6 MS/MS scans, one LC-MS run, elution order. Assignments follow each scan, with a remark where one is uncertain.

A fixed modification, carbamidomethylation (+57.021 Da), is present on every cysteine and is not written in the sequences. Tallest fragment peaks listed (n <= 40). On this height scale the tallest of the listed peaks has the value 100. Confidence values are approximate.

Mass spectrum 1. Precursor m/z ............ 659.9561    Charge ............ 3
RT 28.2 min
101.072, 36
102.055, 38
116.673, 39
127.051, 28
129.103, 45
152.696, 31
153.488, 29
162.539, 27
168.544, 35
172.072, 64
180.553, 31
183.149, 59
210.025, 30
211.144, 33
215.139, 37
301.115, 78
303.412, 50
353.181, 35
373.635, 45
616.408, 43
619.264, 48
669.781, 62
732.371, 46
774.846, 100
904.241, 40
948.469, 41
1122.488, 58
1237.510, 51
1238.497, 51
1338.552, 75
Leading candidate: NGEEPLTN[Deamidated]GNSDEESKEK [90%]
Theoretical neutral mass: 1976.8447 Da
Error: +0.9 ppm
Order not fixed by the main ion series: N1-G2, P5-L6, G9-K18
Peak labels: 774.85: y14^2; 301.12: b3; 1338.55: y12; 172.07: b2; 669.78: y12^2; 1122.49: y10; 1237.51: y11; 619.26: y11^2; 129.10: y1-H2O; 102.06: imm(E)

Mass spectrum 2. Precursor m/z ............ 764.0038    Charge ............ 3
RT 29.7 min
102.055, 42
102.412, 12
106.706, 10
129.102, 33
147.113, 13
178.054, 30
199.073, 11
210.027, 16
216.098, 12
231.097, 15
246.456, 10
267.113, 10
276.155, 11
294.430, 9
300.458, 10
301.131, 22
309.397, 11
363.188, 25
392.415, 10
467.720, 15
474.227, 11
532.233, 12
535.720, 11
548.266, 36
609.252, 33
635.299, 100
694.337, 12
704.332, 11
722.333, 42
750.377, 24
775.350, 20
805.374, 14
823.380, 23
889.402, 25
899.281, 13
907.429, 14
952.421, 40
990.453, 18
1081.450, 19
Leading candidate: KYDSDITEESDTN[Deamidated]RSGQSEK [45%]; KYDSDITEESDTNRSGQ[Deamidated]SEK [45%]
Peak labels (first sequence): 635.30: y6; 102.06: imm(E); 722.33: b6; 952.42: b8; 548.27: y5; 609.25: b5; 129.10: y1-H2O; 363.19: y3; 889.40: y8-NH3; 823.38: b7; 1081.45: b9; 990.45: y9-NH3; 231.10: int TE; 805.37: b7-H2O; 147.11: y1; 216.10: int QS; 694.34: a6; 532.23: b9-H2O^2; 474.23: y4-NH3; 704.33: b6-H2O; 276.16: y2

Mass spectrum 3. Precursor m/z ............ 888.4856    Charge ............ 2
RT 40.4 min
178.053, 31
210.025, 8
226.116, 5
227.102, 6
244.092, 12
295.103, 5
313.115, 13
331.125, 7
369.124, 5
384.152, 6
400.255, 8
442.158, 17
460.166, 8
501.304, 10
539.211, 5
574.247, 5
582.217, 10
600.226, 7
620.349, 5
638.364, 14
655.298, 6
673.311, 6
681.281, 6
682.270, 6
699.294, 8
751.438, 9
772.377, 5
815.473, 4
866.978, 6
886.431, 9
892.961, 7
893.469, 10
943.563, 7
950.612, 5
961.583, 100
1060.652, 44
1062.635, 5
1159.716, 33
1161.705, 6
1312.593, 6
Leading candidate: ESN[Deamidated]ERVVPIIHTGPVK [60%]; ESNERVVPIIHTGPVK with an M+1 precursor [30%]
Either deamidation, or the instrument picked a heavier isotope.
Peak labels (first sequence): 961.58: y9; 1060.65: y10; 1159.72: y11; 638.36: y6; 501.30: y5; 400.26: y4; 699.29: b6-NH3; 600.23: b5-NH3; 620.35: y6-H2O

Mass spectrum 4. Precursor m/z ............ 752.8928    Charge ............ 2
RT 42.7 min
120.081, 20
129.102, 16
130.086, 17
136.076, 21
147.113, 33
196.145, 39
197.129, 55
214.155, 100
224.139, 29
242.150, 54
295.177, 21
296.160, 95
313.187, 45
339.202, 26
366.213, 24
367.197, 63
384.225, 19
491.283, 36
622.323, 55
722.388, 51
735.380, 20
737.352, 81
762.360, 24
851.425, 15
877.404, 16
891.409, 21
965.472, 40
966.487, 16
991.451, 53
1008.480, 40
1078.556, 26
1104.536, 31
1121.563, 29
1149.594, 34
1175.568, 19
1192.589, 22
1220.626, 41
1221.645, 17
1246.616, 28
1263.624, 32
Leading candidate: QLAALNR[Deamidated]DMGSSIK [90%]
Theoretical neutral mass: 1503.7715 Da
Error: -0.3 ppm
Order not fixed by the main ion series: Q1-L2, N6-R7, G10-I13
Peak labels: 214.16: a2; 296.16: b3-NH3; 737.35: y7; 367.20: b4-NH3; 622.32: y6; 242.15: b2; 991.45: y9-NH3; 313.19: b3; 1008.48: y9; 491.28: y5; 147.11: y1; 1104.54: y10-NH3; 224.14: b2-H2O; 1121.56: y10; 1246.62: y12-NH3; 366.21: b4-H2O; 295.18: b3-H2O; 1175.57: y11-NH3; 384.23: b4; 130.09: y1-NH3; 877.40: y8-NH3; 129.10: y1-H2O

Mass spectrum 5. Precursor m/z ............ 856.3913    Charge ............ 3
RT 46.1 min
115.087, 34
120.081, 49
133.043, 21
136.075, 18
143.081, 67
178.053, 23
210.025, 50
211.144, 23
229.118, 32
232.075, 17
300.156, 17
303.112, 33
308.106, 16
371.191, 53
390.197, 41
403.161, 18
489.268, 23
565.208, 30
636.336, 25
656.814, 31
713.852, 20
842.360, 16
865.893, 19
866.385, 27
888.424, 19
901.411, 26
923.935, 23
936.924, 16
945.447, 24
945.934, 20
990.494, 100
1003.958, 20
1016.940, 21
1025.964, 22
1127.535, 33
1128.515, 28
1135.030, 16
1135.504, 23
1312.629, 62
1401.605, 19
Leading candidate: AALDFCAAYDRGQ[Deamidated]HPQEFVNEK [85%]; AALDFCAAYDRGQHPQEFVNEK with an M+1 precursor [5%]
Either deamidation, or the instrument picked a heavier isotope.
Theoretical neutral mass: 2566.1547 Da
Error: -1.0 ppm
Order not fixed by the main ion series: L3-D4, F5-C6, A7-Q13, P15-E17, N20-K22
Peak labels (first sequence): 990.49: y8; 143.08: b2; 371.19: b4; 120.08: imm(F); 390.20: y3; 115.09: a2; 303.11: int CAA; 1127.54: y9; 229.12: int LD; 901.41: y15-NH3^2; 636.34: y5; 945.45: y16^2; 489.27: y4; 1016.94: y17-NH3^2; 133.04: imm(C(cam)); 865.89: y14-NH3^2; 136.08: imm(Y); 300.16: int ALD; 232.08: int CA; 308.11: int FC; 936.92: y16-NH3^2

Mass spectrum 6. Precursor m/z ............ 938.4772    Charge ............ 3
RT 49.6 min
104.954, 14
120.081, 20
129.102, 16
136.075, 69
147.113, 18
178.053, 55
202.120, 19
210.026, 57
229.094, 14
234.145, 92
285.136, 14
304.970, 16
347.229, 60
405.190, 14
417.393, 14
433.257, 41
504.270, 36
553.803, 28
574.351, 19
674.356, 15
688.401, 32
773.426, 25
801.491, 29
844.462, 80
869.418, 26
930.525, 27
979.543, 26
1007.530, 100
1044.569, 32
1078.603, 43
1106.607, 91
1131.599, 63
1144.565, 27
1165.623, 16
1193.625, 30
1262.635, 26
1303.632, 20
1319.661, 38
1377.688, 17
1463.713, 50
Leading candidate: LYRPGSVAYVSRSGGMSNELNNIISK with an M+1 precursor [75%]; LYRPGSVAYVSRSGGMSN[Deamidated]ELNNIISK [10%]
Either deamidation, or the instrument picked a heavier isotope.
Peak labels (first sequence): 1007.53: b9; 234.15: y2; 1106.61: b10; 844.46: b8; 136.08: imm(Y); 1131.60: y10; 347.23: y3; 1463.71: y14; 1078.60: a10; 433.26: b3; 1319.66: y12; 504.27: b9^2; 1044.57: y9; 688.40: y6; 1193.63: b11; 801.49: y7; 553.80: b10^2; 930.53: y8; 1262.64: y11; 773.43: b7; 574.35: y5; 147.11: y1; 129.10: y1-H2O; 674.36: b6; 229.09: int NN

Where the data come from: Peptides were produced with trypsin as the protease. The mass spectrometer used was Q Exactive, with HCD as the fragmentation method.